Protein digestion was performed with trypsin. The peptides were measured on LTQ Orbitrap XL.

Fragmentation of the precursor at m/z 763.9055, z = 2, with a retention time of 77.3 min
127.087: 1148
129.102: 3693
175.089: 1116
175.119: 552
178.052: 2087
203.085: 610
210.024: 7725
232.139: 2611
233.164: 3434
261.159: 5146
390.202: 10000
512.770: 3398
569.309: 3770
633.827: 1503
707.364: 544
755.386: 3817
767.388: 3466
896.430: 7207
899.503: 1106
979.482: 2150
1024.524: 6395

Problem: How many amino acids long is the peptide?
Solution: Its length is 13 residues.

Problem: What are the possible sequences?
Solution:
1. LFEIKENGQHVGR, probability 0.99

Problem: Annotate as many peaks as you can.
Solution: 175.119 [y1]; 232.139 [y2]; 233.164 [a2]; 261.159 [b2]; 390.202 [b3]; 512.770 [y9^2]; 569.309 [y10^2]; 633.827 [y11^2]; 707.364 [y12^2]; 755.386 [prec-NH3^2]; 767.388 [y7]; 896.430 [y8]; 1024.524 [y9]

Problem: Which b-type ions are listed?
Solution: b2 and b3.

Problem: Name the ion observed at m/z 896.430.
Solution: Peak at m/z 896.430, assigned y8: the last 8 residues (ENGQHVGR), charge 1+.